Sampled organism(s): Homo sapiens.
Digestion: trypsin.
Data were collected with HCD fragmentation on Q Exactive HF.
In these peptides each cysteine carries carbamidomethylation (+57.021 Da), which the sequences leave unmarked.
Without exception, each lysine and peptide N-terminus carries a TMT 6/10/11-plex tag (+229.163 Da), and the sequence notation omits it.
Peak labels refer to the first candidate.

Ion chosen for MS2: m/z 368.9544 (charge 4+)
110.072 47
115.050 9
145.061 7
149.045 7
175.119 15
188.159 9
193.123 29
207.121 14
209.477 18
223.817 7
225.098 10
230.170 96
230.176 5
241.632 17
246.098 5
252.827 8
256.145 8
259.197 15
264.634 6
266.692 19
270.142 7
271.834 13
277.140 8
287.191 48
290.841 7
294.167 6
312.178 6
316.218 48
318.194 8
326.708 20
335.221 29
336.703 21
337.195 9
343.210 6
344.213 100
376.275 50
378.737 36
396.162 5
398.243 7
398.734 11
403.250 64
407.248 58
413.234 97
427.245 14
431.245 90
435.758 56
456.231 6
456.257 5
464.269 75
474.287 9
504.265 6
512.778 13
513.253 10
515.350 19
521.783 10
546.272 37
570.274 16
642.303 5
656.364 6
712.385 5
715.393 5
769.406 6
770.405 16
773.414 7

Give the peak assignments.
- 344.213: b_2
- 413.234: b_3-H2O
- 230.170: whole tag
- 431.245: b_3
- 464.269: y_7^2
- 403.250: a_3
- 407.248: y_5^2
- 435.758: y_6^2
- 376.275: y_1
- 287.191: b_1
- 316.218: a_2
- 110.072: imm. H
- 546.272: b_4
- 378.737: y_4^2
- 335.221: y_3^2
- 326.708: y_3-NH3^2
- 515.350: y_2-NH3
- 266.692: y_2^2
- 259.197: a_1
- 427.245: y_6-NH3^2
- 512.778: y_8-H2O^2
- 271.834: y_5^3
- 398.734: y_5-NH3^2
- 521.783: y_8^2
- 225.098: SH internal
- 115.050: GG internal
- 252.827: y_4^3
- 223.817: y_3^3
- 290.841: y_6^3
- 398.243: y_5-H2O^2
- 145.061: GS internal
- 294.167: HR internal
- 642.303: b_6-H2O

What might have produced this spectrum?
{"GGSDGGGSHRK": "very strong"}

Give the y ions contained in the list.
y1, y2, y3, y4, y5, y6, y7 and y8.